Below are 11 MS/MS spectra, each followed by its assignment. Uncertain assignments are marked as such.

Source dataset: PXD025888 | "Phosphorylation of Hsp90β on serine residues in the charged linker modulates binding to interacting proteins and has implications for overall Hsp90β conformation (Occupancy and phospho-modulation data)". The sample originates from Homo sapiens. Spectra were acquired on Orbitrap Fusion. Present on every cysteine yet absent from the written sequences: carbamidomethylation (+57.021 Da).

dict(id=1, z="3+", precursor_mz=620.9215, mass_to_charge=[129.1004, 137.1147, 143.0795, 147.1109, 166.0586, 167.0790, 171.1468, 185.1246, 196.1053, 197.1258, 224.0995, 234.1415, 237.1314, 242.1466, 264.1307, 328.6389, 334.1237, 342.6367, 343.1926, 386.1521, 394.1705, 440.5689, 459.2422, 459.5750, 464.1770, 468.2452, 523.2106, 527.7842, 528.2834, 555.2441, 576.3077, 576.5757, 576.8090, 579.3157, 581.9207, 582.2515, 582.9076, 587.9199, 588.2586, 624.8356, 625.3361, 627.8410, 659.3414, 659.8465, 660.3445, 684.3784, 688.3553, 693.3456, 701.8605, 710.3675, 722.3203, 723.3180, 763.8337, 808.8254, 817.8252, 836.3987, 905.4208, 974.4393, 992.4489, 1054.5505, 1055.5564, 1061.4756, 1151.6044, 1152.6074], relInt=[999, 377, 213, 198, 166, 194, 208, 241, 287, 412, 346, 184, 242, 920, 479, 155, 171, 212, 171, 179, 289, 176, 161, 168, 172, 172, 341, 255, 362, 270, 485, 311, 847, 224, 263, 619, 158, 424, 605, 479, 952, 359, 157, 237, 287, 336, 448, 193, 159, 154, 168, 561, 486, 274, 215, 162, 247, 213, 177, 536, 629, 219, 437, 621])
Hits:
1. KDGDMHSSS[Phospho]LTVECSK, 70%
2. KDGDMHSS[Phospho]SLTVECSK, 25%
Protein: TP53-binding protein 1 (TP53BP1, Q12888)
Labelled peaks for the first candidate:
- 129.1004: y1-H2O
- 147.1109: y1
- 234.1415: y2
- 334.1237: b6-NH3 2+
- 342.6367: b6 2+
- 386.1521: b7 2+
- 394.1705: y3
- 464.1770: b9-H3PO4 2+
- 523.2106: y4
- 588.2586: prec-H3PO4 3+
- 723.3180: y6
- 808.8254: b15-H3PO4 2+
- 817.8252: y15-H3PO4 2+
- 836.3987: y7
- 905.4208: y8-H3PO4
- 992.4489: y9-H3PO4

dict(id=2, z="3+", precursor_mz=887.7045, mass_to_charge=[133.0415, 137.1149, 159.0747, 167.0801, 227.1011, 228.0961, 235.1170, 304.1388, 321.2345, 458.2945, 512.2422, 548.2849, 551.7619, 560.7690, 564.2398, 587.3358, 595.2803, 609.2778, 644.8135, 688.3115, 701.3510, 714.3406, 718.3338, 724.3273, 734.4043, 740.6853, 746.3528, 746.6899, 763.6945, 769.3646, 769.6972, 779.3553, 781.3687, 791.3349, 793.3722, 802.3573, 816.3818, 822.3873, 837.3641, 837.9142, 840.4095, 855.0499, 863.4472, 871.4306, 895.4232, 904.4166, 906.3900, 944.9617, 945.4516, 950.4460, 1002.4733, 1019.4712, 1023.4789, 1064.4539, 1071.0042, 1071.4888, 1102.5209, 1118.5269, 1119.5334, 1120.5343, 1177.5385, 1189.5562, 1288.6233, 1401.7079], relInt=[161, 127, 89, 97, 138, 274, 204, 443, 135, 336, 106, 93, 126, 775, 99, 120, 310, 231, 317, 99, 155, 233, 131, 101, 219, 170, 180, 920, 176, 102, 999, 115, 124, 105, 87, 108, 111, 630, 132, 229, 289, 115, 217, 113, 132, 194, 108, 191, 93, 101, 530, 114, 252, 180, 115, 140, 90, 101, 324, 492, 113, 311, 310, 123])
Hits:
1. SAS[Phospho]PHDVDLCLVS[Phospho]PCEFEHR[Label:13C(6)15N(4)]K[Label:13C(6)15N(2)], 95%
Protein: Microtubule-associated protein 1S (MAP1S, Q66K74)
Labelled peaks:
- 133.0415: immonium C(cam)
- 137.1149: y1-H2O
- 159.0747: b2
- 228.0961: b3-H3PO4
- 235.1170: int(PH)
- 321.2345: y2
- 458.2945: y3
- 512.2422: y7 2+
- 551.7619: y8-H2O 2+
- 560.7690: y8 2+
- 564.2398: int(PHDVD)
- 587.3358: y4
- 595.2803: y9-H3PO4 2+
- 644.8135: y10-H3PO4 2+
- 701.3510: y11-H3PO4 2+
- 734.4043: y5
- 779.3553: y18 3+
- 781.3687: y12-H3PO4 2+
- 791.3349: b8-H3PO4
- 837.9142: y13-H3PO4 2+
- 855.0499: prec-H3PO4 3+
- 863.4472: y6
- 895.4232: y14-H3PO4 2+
- 904.4166: b9-H3PO4
- 944.9617: y15-H3PO4 2+
- 945.4516: y15-H3PO4 2+ iso1
- 1002.4733: y16-H3PO4 2+
- 1023.4789: y7
- 1064.4539: b10-H3PO4
- 1071.0042: y17-H3PO4 2+
- 1071.4888: y17-H3PO4 2+ iso1
- 1102.5209: y8-H2O
- 1119.5334: y18-H3PO4 2+
- 1120.5343: y8
- 1177.5385: b11-H3PO4
- 1189.5562: y9-H3PO4
- 1288.6233: y10-H3PO4
- 1401.7079: y11-H3PO4

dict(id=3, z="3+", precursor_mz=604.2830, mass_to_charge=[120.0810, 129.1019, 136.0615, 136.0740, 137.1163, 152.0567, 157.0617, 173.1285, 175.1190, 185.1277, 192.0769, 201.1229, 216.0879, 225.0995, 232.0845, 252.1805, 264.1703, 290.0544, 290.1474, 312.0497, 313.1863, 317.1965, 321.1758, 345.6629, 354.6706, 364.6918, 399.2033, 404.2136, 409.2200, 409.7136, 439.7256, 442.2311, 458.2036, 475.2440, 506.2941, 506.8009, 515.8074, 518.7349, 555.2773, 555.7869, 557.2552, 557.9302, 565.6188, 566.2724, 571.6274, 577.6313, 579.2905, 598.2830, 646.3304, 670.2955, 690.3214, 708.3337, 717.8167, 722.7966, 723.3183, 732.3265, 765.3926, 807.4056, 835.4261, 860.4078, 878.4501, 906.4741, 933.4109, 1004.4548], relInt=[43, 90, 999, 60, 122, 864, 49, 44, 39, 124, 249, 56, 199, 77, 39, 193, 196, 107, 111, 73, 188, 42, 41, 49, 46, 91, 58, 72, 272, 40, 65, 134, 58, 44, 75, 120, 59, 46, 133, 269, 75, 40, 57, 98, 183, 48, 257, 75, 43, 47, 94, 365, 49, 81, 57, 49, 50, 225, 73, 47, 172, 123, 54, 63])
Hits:
1. R[Label:13C(6)15N(4)]PASVS[Phospho]SSAAVEHEQR[Label:13C(6)15N(4)], 35%
2. R[Label:13C(6)15N(4)]PAS[Phospho]VSSSAAVEHEQR[Label:13C(6)15N(4)], 35%
3. R[Label:13C(6)15N(4)]PASVSS[Phospho]SAAVEHEQR[Label:13C(6)15N(4)], 20%
4. R[Label:13C(6)15N(4)]PASVSSS[Phospho]AAVEHEQR[Label:13C(6)15N(4)], 10%
Protein: Interferon regulatory factor 2-binding protein 2 (IRF2BP2, Q7Z5L9)
Labelled peaks for the first candidate:
- 185.1277: y1
- 264.1703: b2
- 290.1474: y4 2+
- 313.1863: y2
- 317.1965: b3-H2O
- 345.6629: y5-H2O 2+
- 354.6706: y5 2+
- 404.2136: y6 2+
- 439.7256: y7 2+
- 442.2311: y3
- 458.2036: b9-H2O 2+
- 475.2440: y8 2+
- 571.6274: prec-H3PO4 3+
- 579.2905: y4
- 598.2830: prec-H2O 3+
- 646.3304: y12-H3PO4 2+
- 670.2955: b6-H2O
- 690.3214: y5-H2O
- 708.3337: y5
- 807.4056: y6
- 835.4261: b9-H3PO4
- 878.4501: y7
- 906.4741: b10-H3PO4
- 933.4109: b9
- 1004.4548: b10

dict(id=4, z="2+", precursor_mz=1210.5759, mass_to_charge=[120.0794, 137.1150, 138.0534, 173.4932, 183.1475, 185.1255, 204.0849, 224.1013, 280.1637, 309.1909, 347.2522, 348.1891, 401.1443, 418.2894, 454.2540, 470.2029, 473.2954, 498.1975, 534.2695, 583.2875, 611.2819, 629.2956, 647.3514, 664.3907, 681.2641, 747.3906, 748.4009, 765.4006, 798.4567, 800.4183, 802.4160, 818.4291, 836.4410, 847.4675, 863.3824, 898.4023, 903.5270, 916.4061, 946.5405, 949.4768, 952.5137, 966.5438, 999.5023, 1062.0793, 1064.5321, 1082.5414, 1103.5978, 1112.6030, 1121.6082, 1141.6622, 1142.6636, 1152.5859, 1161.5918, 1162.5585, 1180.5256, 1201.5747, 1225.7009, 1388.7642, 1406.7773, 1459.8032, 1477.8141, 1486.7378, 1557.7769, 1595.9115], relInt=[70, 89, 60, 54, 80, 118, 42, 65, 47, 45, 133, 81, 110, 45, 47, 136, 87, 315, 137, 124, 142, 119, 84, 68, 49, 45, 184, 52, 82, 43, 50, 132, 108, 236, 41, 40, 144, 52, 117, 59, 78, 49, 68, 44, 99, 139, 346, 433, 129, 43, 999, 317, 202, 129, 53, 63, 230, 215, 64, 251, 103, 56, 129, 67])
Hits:
1. EYGS[Phospho]PLK[Label:13C(6)15N(2)]AYT[Phospho]PVVVTLWYR[Label:13C(6)15N(4)], 99%
Protein: Cyclin-dependent kinase 11B (CDK11B, P21127)
Labelled peaks:
- 185.1255: y1
- 347.2522: int(PLK[Label:13C(6)15N(2)])
- 348.1891: y2
- 418.2894: int(PLK[Label:13C(6)15N(2)]A)
- 534.2695: y3
- 629.2956: b6-H3PO4
- 647.3514: y4
- 748.4009: y5
- 765.4006: b7-H3PO4
- 798.4567: y13-H3PO4 2+
- 836.4410: b8-H3PO4
- 847.4675: y6
- 863.3824: b7
- 903.5270: y15-H3PO4 2+
- 916.4061: b8-H2O
- 946.5405: y7
- 952.5137: y15 2+
- 999.5023: b9-H3PO4
- 1064.5321: y17 2+
- 1142.6636: y9
- 1161.5918: prec-H3PO4 2+
- 1180.5256: b10-H3PO4
- 1201.5747: prec-H2O 2+
- 1225.7009: y10-H3PO4
- 1388.7642: y11-H3PO4
- 1459.8032: y12-H3PO4
- 1486.7378: y11
- 1557.7769: y12
- 1595.9115: y13-H3PO4

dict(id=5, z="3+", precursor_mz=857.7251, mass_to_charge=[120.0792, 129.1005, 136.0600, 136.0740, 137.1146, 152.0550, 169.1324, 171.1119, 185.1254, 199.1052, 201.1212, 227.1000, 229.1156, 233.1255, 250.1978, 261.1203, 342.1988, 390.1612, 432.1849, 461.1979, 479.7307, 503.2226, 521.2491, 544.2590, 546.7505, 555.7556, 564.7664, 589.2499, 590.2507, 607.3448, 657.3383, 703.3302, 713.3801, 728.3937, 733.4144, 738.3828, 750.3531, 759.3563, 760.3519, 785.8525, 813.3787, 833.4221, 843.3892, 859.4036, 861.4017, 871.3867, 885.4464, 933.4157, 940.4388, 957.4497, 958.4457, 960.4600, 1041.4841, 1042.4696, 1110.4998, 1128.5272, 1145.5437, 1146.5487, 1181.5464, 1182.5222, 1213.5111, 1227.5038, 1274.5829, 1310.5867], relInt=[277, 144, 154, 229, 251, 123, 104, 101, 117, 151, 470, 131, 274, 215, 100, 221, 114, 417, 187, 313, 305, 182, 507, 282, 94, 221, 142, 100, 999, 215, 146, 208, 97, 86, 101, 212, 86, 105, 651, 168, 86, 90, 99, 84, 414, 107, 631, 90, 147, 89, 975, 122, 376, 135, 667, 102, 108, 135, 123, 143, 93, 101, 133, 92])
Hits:
1. DILK[Label:13C(6)15N(2)]EMFPYEAST[Phospho]PTGISASCR[Label:13C(6)15N(4)], 85%
2. DILK[Label:13C(6)15N(2)]EMFPYEAS[Phospho]TPTGISASCR[Label:13C(6)15N(4)], 15%
Protein: Lamina-associated polypeptide 2, isoforms beta/gamma (TMPO, P42167)
Labelled peaks for the first candidate:
- 120.0792: immonium F
- 136.0740: immonium Y
- 171.1119: int(GI)
- 185.1254: y1
- 199.1052: int(PT)
- 201.1212: a2
- 229.1156: b2
- 233.1255: int(PY-CO)
- 250.1978: int(LK[Label:13C(6)15N(2)])
- 261.1203: int(PY)
- 342.1988: b3
- 390.1612: int(PYE)
- 432.1849: y3
- 461.1979: int(PYEA)
- 479.7307: y9 2+
- 503.2226: y4
- 521.2491: y10-H3PO4 2+
- 544.2590: int(K[Label:13C(6)15N(2)]EMF)
- 564.7664: b9-NH3 2+
- 590.2507: y5
- 607.3448: b5
- 703.3302: y6
- 738.3828: b6
- 760.3519: y7
- 843.3892: y8-H2O
- 861.4017: y8
- 885.4464: b7
- 940.4388: y9-H2O
- 958.4457: y9
- 1041.4841: y10-H3PO4
- 1128.5272: b9-NH3
- 1145.5437: b9
- 1146.5487: b9 iso1
- 1274.5829: b10

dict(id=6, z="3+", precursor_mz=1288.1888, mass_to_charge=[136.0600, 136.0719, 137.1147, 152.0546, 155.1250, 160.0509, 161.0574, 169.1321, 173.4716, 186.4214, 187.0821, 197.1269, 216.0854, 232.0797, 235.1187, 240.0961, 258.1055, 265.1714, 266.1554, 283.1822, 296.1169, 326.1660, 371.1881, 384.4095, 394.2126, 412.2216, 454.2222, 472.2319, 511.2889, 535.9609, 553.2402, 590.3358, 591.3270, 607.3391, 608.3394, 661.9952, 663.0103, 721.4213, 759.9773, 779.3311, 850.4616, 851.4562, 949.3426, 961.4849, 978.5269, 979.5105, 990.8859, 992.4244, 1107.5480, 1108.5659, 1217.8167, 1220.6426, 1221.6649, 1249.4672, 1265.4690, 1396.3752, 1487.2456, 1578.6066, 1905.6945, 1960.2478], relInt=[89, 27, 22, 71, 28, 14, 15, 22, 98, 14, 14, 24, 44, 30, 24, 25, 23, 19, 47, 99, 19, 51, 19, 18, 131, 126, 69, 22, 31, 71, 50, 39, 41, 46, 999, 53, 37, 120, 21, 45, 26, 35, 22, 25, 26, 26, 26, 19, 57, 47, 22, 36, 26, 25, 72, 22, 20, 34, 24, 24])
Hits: no confident match

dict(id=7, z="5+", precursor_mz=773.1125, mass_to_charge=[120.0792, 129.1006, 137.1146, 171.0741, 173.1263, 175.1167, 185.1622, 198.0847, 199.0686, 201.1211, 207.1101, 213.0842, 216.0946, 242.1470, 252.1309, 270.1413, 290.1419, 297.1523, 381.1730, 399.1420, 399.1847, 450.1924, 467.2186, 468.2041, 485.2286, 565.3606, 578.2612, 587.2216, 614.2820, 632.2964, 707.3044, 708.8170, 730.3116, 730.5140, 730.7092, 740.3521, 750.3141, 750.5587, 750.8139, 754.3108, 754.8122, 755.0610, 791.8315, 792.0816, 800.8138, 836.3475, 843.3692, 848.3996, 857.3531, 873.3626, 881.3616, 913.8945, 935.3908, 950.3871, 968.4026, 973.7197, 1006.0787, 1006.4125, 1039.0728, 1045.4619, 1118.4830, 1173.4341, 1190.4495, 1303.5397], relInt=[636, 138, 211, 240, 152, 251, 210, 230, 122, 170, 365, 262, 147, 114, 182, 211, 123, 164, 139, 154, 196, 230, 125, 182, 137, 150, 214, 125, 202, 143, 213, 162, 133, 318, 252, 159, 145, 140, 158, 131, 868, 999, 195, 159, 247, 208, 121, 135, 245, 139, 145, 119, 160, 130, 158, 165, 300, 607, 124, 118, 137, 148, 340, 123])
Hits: none found

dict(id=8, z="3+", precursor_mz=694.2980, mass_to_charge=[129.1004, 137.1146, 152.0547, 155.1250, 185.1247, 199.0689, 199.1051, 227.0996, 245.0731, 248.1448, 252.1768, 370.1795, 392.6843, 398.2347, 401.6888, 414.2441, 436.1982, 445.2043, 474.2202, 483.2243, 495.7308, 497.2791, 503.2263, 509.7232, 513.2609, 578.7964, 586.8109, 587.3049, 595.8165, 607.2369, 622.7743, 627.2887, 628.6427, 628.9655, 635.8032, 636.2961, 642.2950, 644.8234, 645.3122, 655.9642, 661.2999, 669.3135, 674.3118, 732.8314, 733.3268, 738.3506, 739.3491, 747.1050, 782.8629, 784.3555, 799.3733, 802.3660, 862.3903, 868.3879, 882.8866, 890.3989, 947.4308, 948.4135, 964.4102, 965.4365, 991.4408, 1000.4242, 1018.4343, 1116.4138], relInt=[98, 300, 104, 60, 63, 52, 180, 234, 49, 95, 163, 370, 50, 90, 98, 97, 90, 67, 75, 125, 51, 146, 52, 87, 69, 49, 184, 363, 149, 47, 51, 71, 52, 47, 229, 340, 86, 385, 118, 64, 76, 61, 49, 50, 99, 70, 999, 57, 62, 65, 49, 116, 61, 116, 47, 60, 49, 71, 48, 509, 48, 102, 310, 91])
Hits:
1. R[Label:13C(6)15N(4)]K[Label:13C(6)15N(2)]AEDS[Phospho]DSEPEPEDNVR[Label:13C(6)15N(4)], 95%
Protein: 5'-3' exoribonuclease 2 (XRN2, Q9H0D6)
Labelled peaks:
- 185.1247: y1
- 199.1051: int(EP-CO)
- 227.0996: int(EP)
- 245.0731: int(ED)
- 370.1795: y6 2+
- 398.2347: y3
- 401.6888: b7-H3PO4 2+
- 445.2043: b8-H3PO4 2+
- 474.2202: y8-H2O 2+
- 483.2243: y8 2+
- 509.7232: b9-H3PO4 2+
- 513.2609: y4
- 607.2369: b10 2+
- 622.7743: b11-H3PO4 2+
- 642.2950: y5
- 739.3491: y6
- 802.3660: b7-H3PO4
- 868.3879: y7
- 947.4308: y8-H2O
- 948.4135: y8-NH3
- 965.4365: y8
- 1018.4343: b9-H3PO4
- 1116.4138: b9

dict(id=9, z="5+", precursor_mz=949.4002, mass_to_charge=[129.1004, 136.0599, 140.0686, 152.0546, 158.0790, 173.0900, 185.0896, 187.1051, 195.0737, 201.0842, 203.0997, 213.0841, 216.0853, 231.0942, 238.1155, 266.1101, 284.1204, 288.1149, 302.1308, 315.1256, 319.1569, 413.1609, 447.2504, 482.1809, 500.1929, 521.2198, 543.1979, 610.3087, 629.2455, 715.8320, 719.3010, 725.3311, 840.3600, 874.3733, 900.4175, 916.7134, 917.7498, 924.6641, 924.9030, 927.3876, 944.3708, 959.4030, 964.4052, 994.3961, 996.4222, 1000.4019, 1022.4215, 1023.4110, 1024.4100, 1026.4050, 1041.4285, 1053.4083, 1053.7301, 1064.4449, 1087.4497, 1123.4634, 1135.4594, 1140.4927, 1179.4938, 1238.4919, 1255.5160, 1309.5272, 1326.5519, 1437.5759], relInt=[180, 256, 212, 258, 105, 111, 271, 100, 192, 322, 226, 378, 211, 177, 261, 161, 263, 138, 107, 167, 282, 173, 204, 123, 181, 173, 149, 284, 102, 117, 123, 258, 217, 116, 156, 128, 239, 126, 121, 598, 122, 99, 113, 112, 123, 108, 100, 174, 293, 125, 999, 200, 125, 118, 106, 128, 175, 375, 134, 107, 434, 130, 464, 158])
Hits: unassigned

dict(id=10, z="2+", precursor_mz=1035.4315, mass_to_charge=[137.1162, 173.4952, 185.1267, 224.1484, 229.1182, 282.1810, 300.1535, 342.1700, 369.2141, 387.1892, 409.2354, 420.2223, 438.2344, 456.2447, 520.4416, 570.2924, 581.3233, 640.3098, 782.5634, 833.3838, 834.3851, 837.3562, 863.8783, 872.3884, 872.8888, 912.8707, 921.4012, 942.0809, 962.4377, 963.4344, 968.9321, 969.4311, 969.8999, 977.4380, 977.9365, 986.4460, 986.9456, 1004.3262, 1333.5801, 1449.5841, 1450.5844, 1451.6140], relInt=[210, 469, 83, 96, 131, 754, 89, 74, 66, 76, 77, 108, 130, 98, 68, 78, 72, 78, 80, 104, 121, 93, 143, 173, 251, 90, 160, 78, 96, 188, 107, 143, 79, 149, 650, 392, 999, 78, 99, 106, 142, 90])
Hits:
1. IDASK[Label:13C(6)15N(2)]NEEDEGHS[Phospho]NSSPR[Label:13C(6)15N(4)], 75%
2. IDASK[Label:13C(6)15N(2)]NEEDEGHSNSS[Phospho]PR[Label:13C(6)15N(4)], 15%
3. IDASK[Label:13C(6)15N(2)]NEEDEGHSNS[Phospho]SPR[Label:13C(6)15N(4)], 5%
Protein: Heterogeneous nuclear ribonucleoprotein D0 (HNRNPD, Q14103)
Labelled peaks for the first candidate:
- 185.1267: y1
- 229.1182: b2
- 282.1810: y2
- 300.1535: b3
- 369.2141: y3
- 387.1892: b4
- 409.2354: int(ASK[Label:13C(6)15N(2)]N)
- 438.2344: y4-H2O
- 456.2447: y4
- 570.2924: y5
- 833.3838: y8-H3PO4
- 872.3884: y16-H3PO4 2+
- 872.8888: y16-H3PO4 2+ iso1
- 912.8707: y16-NH3 2+
- 962.4377: y9-H3PO4
- 969.8999: y17-H2O 2+
- 986.4460: prec-H3PO4 2+
- 1333.5801: b12
- 1449.5841: y13-H3PO4
- 1450.5844: y13-H3PO4 iso1

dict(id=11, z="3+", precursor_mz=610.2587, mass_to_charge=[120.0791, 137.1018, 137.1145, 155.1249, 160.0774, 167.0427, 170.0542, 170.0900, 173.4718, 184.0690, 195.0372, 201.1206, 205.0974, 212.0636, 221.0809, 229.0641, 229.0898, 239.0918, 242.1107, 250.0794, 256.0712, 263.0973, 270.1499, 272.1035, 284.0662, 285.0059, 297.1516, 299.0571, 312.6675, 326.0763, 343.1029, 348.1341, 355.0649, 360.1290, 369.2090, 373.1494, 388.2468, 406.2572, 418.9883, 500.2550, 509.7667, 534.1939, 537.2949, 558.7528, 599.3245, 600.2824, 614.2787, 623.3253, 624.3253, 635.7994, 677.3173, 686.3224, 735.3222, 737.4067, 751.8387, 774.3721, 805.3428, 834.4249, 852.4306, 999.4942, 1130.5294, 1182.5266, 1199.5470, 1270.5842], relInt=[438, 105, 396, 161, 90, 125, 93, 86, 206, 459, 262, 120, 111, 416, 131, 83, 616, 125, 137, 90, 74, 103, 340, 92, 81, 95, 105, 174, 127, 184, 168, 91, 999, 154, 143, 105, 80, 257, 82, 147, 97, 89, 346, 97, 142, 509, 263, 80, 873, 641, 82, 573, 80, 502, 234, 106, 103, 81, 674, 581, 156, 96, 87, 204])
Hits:
1. NNMTAS[Phospho]MFDLSMK[Label:13C(6)15N(2)]DK[Label:13C(6)15N(2)], 99%
Labelled peaks:
- 120.0791: immonium F
- 137.1145: y1-H2O
- 155.1249: y1
- 201.1206: int(LS)
- 212.0636: b2-NH3
- 229.0898: b2
- 263.0973: int(FD)
- 270.1499: y2
- 312.6675: y5 2+
- 343.1029: b3-NH3
- 360.1290: b3
- 369.2090: y6 2+
- 388.2468: y3-H2O
- 406.2572: y3
- 500.2550: y8 2+
- 537.2949: y4
- 600.2824: y10-H3PO4 2+
- 624.3253: y5
- 635.7994: y11-H3PO4 2+
- 686.3224: y12-H3PO4 2+
- 735.3222: y12 2+
- 737.4067: y6
- 751.8387: y13-H3PO4 2+
- 834.4249: y7-H2O
- 852.4306: y7
- 999.4942: y8
- 1130.5294: y9
- 1199.5470: y10-H3PO4
- 1270.5842: y11-H3PO4